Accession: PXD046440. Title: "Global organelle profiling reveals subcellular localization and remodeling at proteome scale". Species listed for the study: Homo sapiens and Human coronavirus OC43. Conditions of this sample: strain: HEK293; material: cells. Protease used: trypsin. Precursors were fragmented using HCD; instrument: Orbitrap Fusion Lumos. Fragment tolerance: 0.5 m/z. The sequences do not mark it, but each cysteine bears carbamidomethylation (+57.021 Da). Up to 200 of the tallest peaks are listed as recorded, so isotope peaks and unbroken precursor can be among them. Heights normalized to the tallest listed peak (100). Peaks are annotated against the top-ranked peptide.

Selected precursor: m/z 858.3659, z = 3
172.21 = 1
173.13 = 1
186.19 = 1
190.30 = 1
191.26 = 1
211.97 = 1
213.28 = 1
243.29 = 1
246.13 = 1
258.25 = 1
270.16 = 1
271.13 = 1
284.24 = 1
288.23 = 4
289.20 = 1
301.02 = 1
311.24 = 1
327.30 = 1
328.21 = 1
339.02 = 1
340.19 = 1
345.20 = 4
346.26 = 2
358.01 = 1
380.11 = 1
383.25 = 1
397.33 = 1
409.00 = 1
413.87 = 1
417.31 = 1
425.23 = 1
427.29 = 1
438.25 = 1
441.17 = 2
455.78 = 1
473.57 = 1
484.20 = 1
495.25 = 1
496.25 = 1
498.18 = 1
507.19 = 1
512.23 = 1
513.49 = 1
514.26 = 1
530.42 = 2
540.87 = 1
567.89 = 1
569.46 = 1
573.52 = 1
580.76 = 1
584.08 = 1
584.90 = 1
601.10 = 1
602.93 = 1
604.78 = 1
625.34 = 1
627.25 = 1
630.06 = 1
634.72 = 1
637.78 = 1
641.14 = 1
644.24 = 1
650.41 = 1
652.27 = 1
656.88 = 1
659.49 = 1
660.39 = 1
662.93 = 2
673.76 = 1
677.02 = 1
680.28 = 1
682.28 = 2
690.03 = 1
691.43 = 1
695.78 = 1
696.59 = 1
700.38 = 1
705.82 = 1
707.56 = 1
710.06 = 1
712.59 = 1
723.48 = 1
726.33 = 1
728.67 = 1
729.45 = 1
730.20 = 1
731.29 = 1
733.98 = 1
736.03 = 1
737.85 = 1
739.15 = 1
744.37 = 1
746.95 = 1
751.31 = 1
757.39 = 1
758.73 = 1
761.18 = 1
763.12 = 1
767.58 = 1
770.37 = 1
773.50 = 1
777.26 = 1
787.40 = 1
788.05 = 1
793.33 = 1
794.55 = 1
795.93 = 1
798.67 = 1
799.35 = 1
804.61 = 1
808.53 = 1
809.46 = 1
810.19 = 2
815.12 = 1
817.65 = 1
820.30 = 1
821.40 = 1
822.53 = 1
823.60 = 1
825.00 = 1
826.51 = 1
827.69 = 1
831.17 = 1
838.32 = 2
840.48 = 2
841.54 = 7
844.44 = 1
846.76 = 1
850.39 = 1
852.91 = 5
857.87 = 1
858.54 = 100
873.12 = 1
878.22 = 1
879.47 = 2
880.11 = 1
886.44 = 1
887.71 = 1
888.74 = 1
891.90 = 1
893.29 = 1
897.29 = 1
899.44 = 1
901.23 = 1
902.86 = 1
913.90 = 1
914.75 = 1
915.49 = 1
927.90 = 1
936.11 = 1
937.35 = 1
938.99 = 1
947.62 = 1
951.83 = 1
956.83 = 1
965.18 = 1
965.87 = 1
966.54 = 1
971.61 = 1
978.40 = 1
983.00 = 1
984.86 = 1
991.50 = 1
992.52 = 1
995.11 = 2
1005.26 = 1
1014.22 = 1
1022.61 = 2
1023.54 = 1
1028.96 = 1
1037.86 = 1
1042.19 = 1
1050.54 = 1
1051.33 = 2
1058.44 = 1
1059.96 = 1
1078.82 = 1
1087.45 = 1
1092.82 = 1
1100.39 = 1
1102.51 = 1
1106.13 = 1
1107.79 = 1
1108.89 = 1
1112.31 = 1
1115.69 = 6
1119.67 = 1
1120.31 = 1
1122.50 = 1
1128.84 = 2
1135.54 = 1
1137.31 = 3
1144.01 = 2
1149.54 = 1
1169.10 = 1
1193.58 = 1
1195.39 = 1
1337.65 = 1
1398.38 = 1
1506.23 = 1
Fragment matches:
- 288.23: y3
- 345.20: y4
- 1137.31: y28++
- 838.32: b10
- 1193.58: y15
- 340.19: b4-H2O
- 1108.89: y27++
- 270.16: y3-H2O
Best match: DGQGTAGGHGSGGGQRPGGGHGSGGGQGPGD (99%)
Modifications: none; Molecular formula: C98H149N41O42; Calculated mass: 2572.0784 Da; Precursor mass error: -1.0 ppm; Cleavages seen: 6 of 30; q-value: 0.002; Organism: Homo sapiens; Cleavage: one end was not made by the enzyme